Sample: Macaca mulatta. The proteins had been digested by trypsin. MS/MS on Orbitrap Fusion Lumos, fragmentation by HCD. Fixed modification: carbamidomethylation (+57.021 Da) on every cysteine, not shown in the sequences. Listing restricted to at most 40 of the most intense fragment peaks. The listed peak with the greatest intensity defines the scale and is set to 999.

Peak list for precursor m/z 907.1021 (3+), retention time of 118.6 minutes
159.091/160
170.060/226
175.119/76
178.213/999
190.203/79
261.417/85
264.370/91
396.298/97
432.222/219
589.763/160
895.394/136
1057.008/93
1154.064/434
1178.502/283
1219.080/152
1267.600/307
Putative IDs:
1. WPEPVFGRLASPGFPGEYANDQER | 60%
2. another sequence or form | 40%
Measured neutral mass: 2718.284 Da
Assignments:
159.091/160 = imm(W)
170.060/226 = n/a
175.119/76 = y1
178.213/999 = n/a
190.203/79 = n/a
261.417/85 = n/a
264.370/91 = n/a
396.298/97 = n/a
432.222/219 = y3
589.763/160 = y10 2+
895.394/136 = y7
1057.008/93 = n/a
1154.064/434 = y21 2+
1178.502/283 = y10
1219.080/152 = n/a
1267.600/307 = n/a